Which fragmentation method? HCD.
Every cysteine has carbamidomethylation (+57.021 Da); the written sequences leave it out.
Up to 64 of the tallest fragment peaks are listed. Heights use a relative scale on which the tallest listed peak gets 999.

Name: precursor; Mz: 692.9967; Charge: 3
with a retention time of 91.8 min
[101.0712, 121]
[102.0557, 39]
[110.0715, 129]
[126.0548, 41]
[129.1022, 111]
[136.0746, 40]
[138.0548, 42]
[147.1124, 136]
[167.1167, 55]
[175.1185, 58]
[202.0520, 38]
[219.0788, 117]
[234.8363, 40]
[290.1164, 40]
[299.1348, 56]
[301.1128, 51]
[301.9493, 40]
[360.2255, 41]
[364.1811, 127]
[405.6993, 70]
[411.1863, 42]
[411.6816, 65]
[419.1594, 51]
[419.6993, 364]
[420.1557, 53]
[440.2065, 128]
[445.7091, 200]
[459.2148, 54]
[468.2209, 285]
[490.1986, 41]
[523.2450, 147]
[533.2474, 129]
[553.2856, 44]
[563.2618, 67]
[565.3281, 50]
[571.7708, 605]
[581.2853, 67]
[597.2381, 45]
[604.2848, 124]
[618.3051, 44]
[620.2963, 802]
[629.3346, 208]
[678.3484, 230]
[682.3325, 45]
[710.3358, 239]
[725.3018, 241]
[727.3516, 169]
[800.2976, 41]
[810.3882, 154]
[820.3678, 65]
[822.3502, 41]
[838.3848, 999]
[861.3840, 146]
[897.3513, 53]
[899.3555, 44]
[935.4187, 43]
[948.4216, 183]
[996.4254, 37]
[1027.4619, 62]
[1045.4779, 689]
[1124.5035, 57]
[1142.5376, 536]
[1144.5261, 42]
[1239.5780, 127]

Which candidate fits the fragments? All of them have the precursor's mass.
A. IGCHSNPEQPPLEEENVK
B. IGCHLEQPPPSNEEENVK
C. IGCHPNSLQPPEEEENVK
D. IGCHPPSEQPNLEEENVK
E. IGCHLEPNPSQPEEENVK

Selected: B, IGCHLEQPPPSNEEENVK. Ion types: b and y; matched: 3 for A, 16 for B, 4 for C, 3 for D and 5 for E.

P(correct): 99%
What each peak is: 101.0712 (Q immonium); 102.0557 (E immonium); 110.0715 (H immonium); 129.1022 (y1-18); 147.1124 (y1); 299.1348 (int. PSN); 360.2255 (y3); 411.1863 (b7-17(2+)); 419.6993 (b7(2+)); 459.2148 (b8-18(2+)); 468.2209 (b8(2+)); 523.2450 (y9(2+)); 563.2618 (y10-17(2+)); 571.7708 (y10(2+)); 581.2853 (b5); 618.3051 (y5); 620.2963 (y11(2+)); 682.3325 (a6); 710.3358 (b6); 810.3882 (a7); 820.3678 (b7-18); 838.3848 (b7); 861.3840 (y7); 948.4216 (y8); 1027.4619 (y9-18); 1045.4779 (y9); 1124.5035 (y10-18); 1142.5376 (y10); 1239.5780 (y11)